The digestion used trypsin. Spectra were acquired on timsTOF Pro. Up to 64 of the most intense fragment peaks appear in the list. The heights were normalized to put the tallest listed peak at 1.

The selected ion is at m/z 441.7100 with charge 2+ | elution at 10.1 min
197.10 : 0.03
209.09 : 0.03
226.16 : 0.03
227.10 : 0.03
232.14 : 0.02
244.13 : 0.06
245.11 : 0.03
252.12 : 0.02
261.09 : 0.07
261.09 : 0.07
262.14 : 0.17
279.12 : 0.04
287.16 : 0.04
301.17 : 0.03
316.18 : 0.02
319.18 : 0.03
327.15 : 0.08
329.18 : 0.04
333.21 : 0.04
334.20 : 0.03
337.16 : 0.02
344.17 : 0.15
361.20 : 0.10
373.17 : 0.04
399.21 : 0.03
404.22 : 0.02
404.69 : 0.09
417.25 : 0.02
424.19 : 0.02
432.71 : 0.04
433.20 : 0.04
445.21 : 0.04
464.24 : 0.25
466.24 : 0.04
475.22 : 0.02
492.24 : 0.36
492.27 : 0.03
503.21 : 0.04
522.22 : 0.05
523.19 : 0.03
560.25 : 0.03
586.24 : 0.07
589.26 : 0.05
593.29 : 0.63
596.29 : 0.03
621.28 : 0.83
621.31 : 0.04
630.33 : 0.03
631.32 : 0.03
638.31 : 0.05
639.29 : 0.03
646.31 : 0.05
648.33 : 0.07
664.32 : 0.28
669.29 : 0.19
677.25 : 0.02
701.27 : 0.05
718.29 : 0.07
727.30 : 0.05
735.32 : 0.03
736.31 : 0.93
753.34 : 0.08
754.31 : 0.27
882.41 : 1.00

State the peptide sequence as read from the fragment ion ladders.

The 2+ precursor ion, m/z 441.7100, has neutral mass 881.405 Da.

Series: y; read from: C-terminus; start: water plus a proton (19.018):
y2 262.14: +243.12 = possibly D + K, or R + S
y4 522.22: +260.08 = possibly E + M
y5 669.29: +147.07 = F
Remaining mass between the last y ion and MH+: 213.12 = possibly G + R, or N + V

b ladder, read from the N-terminal end, beginning with a proton (1.007):
b(n) 361.20: +360.19 = a stretch of undetermined residues
b(n) 492.24: +131.04 = M
b(n) 621.28: +129.04 = E
b(n) 736.31: +115.03 = D
Interval from the last b ion to the full peptide (MH+ less H2O): 128.09 = K

Combined: [gap 213.12]FMEDK. These steps give only the mass of each gap.

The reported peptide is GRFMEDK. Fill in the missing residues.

The gap of 213.12 is GR, calculated 213.123.
Its calculated mass is 881.407 Da, and the precursor gives 881.405.

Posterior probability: 98%
Annotation: p 882.41 | b6 736.31 | b5 621.28 | a5 593.29 | b4 492.24 | a4 464.24 | y5 669.29 | y2 262.14 | b3-NH3 344.17 | b3 361.20 | y6-NH3²⁺ 404.69 | b6-H2O 718.29 | internal-ME 261.09 | y2-H2O 244.13 | y4 522.22 | internal-FM 279.12 | p-H2O²⁺ 432.71 | y3-H2O 373.17 | p-NH3²⁺ 433.20 | a3 333.21 | b2-NH3 197.10 | internal-FMED 523.19 | b4-NH3 475.22